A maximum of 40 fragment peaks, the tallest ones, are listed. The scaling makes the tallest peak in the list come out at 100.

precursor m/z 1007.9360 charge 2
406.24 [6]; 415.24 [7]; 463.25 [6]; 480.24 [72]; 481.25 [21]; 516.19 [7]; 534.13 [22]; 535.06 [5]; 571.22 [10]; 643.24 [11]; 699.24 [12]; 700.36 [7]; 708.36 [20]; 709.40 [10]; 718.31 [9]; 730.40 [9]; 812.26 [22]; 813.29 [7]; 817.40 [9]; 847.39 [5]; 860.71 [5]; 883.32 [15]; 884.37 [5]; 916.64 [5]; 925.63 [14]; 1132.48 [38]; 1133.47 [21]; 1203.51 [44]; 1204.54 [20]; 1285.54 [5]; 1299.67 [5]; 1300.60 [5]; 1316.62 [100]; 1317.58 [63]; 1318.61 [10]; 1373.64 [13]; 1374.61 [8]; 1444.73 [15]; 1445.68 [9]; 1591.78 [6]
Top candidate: NERNESSSVEALGAM[Oxidation]EEF
Certainty: 99%
Molecular formula: C81H127N23O35S
Calculated monoisotopic mass: 2013.8586 Da
Mass error: -0.6 ppm
Intensity explained: 70%
Species: Bdellovibrio bacteriovorus
Measured neutral mass: 2013.857 Da
Residues the ladder does not order: N1-E5, S8-E10
Peak labels: y4 571.22, y6 699.24, y7 812.26, y8 883.32, y12 1285.54, b5 643.24, b6 730.40, b7 817.40, b10 1132.48, b11 1203.51, b12 1316.62, b13 1373.64, b14 1444.73, b15 1591.78, b17++ 925.63, y3-H2O 406.24, b12-NH3 1299.67, y6 isotope 700.36, y7 isotope 813.29, y8 isotope 884.37, b10 isotope 1133.47, b11 isotope 1204.54, b12-NH3 isotope 1300.60, b12 isotope 1317.58, b13 isotope 1374.61, b14 isotope 1445.68

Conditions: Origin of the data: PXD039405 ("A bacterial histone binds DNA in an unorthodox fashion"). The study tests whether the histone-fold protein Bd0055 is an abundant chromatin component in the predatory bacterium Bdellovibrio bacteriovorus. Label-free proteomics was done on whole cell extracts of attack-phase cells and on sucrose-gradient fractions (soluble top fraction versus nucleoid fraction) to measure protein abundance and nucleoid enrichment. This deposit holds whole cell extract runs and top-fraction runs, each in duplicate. Experimental condition: organism: Bdellovibrio bacteriovorus; material: cells; extract: sucrose gradient top fraction (soluble cytosolic proteins); method: LTQ Orbitrap Velos, CID, 120 min stepped gradient. Peptides were produced with trypsin as the protease. Fragmentation | CID. Fragment m/z values are accurate only to about 0.5.